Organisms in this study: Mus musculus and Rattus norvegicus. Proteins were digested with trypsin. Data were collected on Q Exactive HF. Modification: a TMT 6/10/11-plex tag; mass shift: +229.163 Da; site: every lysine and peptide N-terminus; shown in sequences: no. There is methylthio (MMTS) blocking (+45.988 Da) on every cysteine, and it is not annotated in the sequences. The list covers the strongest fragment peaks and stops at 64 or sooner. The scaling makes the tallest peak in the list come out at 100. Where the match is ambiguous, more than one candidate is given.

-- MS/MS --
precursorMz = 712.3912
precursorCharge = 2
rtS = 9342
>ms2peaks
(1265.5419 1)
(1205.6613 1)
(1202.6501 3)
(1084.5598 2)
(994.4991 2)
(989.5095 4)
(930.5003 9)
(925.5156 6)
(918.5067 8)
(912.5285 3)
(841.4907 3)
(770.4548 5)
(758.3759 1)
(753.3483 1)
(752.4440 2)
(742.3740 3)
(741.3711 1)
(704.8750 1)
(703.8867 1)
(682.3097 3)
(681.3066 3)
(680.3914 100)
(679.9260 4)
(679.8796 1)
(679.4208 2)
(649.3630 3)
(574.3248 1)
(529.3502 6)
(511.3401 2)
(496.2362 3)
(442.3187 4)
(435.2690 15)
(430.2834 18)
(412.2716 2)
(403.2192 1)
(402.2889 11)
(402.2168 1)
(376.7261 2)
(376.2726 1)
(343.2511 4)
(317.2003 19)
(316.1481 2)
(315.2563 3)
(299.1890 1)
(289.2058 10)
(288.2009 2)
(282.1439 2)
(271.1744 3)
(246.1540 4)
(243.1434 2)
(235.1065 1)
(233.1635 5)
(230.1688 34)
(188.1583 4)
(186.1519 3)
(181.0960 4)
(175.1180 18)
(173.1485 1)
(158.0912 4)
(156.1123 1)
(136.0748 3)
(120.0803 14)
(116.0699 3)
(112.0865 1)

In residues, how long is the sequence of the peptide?
Length: 10 residues.

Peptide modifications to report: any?
Yes - oxidation on M4.

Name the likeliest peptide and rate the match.
SIPM[Oxidation]TVDFIR
Confidence in the match: 99%
Alternatives: none

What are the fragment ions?
112.0865: imm. R-NH3, 120.0803: imm. F, 158.0912: y(1)-NH3, 175.1180: y(1), 230.1688: intact tag, 271.1744: y(2)-NH3, 288.2009: y(2), 289.2058: a(1), 316.1481: int. TVD, 317.2003: b(1), 402.2889: a(2), 412.2716: b(2)-H2O, 430.2834: b(2), 435.2690: y(3), 649.3630: y(5), 680.3914: p-CH4SO++, 925.5156: b(7)-CH4SO, 930.5003: y(8)-CH4SO, 989.5095: b(7), 994.4991: y(8)

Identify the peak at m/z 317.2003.
The peak at m/z 317.2003 is b(1): the first residue (S), charge 1+.

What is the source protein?
Hypoxanthine-guanine phosphoribosyltransferase (Hprt1, P00493, Mus musculus), residues 92 to 101; it is shared, with other genes numbering 3.

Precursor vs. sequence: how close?
The theoretical value, m/z 712.3945, yields a relative error of -4.6 ppm.

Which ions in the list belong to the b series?
b1, b2 and b7.